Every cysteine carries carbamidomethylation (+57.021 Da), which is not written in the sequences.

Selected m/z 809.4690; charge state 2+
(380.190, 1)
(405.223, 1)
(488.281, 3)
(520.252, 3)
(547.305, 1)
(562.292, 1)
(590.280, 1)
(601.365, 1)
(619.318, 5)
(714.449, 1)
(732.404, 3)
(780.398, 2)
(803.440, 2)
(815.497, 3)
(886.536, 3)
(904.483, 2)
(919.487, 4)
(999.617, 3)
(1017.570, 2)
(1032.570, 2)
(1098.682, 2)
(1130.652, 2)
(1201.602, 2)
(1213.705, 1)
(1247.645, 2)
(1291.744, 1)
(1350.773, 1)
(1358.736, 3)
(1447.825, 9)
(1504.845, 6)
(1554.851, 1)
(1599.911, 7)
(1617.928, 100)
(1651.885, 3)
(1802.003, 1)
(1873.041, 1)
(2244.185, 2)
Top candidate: IGPHDVLATLLNNLK - 0.99
Mods: none
Chemical formula: C73H124N20O21
Matched intensity: 83%
Backbone bonds with an ion: 12 of 14
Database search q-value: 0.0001
From protein: Splicing factor 3B subunit 1 (Sf3b1, Q99NB9)
Protein positions: 1088-1102
Taxon: Mus musculus
Order not fixed by the main ion series: L14-K15
Labelled peaks:
(380.190, 1) = ?
(405.223, 1) = b4
(488.281, 3) = y4
(520.252, 3) = b5
(547.305, 1) = ?
(562.292, 1) = ?
(590.280, 1) = ?
(601.365, 1) = y5
(619.318, 5) = b6
(714.449, 1) = y6
(732.404, 3) = b7
(780.398, 2) = ?
(803.440, 2) = b8
(815.497, 3) = y7
(886.536, 3) = y8
(904.483, 2) = b9
(919.487, 4) = ?
(999.617, 3) = y9
(1017.570, 2) = b10
(1032.570, 2) = ?
(1098.682, 2) = y10
(1130.652, 2) = b11
(1201.602, 2) = ?
(1213.705, 1) = y11
(1247.645, 2) = ?
(1291.744, 1) = ?
(1350.773, 1) = y12
(1358.736, 3) = b13
(1447.825, 9) = y13
(1504.845, 6) = y14
(1554.851, 1) = ?
(1599.911, 7) = ?
(1617.928, 100) = prec
(1651.885, 3) = ?
(1802.003, 1) = ?
(1873.041, 1) = ?
(2244.185, 2) = ?

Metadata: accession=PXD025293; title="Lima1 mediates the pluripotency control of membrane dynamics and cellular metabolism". Sample species: Mus musculus. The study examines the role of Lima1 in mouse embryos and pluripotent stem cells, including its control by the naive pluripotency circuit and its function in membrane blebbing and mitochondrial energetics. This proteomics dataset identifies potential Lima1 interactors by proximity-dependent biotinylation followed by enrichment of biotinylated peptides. Conditions of this sample: treatment: proximity-dependent biotinylation of Lima1 interactors; extract: anti-biotin antibody enrichment of biotinylated peptides. Proteins were proteolysed with trypsin. The measurements were made on timsTOF Pro. Fragment peaks have been charge-reduced to 1+ wherever their charge could be determined.